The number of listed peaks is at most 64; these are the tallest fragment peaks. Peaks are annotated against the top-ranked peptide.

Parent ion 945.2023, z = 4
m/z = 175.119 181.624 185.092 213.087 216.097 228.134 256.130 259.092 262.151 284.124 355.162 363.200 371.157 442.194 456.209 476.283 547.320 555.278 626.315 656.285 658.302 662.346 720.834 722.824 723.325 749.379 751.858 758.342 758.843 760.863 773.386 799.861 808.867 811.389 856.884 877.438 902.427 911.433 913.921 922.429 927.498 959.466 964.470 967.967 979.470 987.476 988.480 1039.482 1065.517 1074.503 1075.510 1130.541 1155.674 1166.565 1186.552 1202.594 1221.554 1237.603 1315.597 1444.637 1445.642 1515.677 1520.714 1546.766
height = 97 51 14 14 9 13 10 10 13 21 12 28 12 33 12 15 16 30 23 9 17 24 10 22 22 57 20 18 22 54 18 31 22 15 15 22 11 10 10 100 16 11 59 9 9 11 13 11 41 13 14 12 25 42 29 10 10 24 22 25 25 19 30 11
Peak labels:
175.119	y1
262.151	y2
363.200	y3
476.283	y4
547.320	y5
662.346	y6
749.379	y7
877.438	y8
964.470	y9
1065.517	y10
1166.565	y11
1237.603	y12
1520.714	y15
760.863	y15^2
811.389	y16^2
911.433	y18^2
967.967	y19^2
185.092	b2
256.130	b3
371.157	b4
442.194	b5
555.278	b6
626.315	b7
773.386	b8
1039.482	b10
1186.552	b11
1315.597	b12
658.302	b12^2
1444.637	b13
722.824	b13^2
1515.677	b14
758.342	b14^2
808.867	b15^2
922.429	b17^2
751.858	y15-18^2
902.427	y18-18^2
799.861	b15-18^2
856.884	b16-18^2
913.921	b17-17^2
228.134	a3
213.087	PD internal
216.097	TN internal
259.092	EE internal
284.124	PDA internal
355.162	PDAA internal
456.209	PDAAT internal
723.325	b13^2 13C
758.843	b14^2 13C
1445.642	b13 13C
Candidates:
1. (ac)-AAADALAFHEFEEATNLLAETPDAATTSQSDALTSR, 99%
Modified residues: acetylation on the N-terminus; Monoisotopic mass: 3776.7653 Da; Error: +3.9 ppm; Matched intensity: 85%

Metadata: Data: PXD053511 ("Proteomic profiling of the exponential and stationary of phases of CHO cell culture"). organism=Cricetulus griseus. Experimental condition: strain: CHO-K1GS (non-antibody producing); material: cell pellet; medium: CD FortiCHO with 4 mM L-glutamine; treatment: cycloheximide before harvest; dose: 100 µg/ml for 5 min; time: 96 h (exponential phase). Proteins were proteolysed with trypsin. MS instrument: Orbitrap Eclipse | fragmentation: HCD.